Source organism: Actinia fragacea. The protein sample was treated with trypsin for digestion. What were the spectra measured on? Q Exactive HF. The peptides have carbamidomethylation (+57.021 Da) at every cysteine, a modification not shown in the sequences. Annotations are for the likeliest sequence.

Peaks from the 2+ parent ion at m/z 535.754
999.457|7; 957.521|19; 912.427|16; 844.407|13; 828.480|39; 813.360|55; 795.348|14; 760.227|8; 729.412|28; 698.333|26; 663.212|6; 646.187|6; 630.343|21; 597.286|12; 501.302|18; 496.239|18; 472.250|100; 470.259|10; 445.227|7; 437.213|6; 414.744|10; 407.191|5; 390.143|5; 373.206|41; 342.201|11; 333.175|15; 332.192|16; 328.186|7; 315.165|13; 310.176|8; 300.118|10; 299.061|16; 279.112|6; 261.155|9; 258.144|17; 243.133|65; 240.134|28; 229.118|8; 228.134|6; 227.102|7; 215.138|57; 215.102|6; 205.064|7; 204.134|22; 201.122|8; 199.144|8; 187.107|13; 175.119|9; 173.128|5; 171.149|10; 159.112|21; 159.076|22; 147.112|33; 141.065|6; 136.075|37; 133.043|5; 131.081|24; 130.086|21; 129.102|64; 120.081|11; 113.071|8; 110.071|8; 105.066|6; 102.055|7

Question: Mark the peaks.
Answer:
147.11  y1
204.13  y2
333.18  y3
496.24  y4
597.29  y5
698.33  y6
813.36  y7
912.43  y8
999.46  y9
159.08  b2
258.14  b3
129.10  y1-18
130.09  y1-17
187.11  y2-17
315.17  y3-18
795.35  y7-18
141.07  b2-18
240.13  b3-18
131.08  a2
102.06  imm. E
136.08  imm. Y

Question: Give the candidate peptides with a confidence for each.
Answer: ASVDTTYEGK, probability 0.99
Looks chimeric with: IEVVEKPEK, charge 2, m/z 535.81; its peaks: b2 243.13, b3 342.20, y3 373.21, y4 501.30, y5 630.34, y6 729.41, y7 828.48, y8 957.52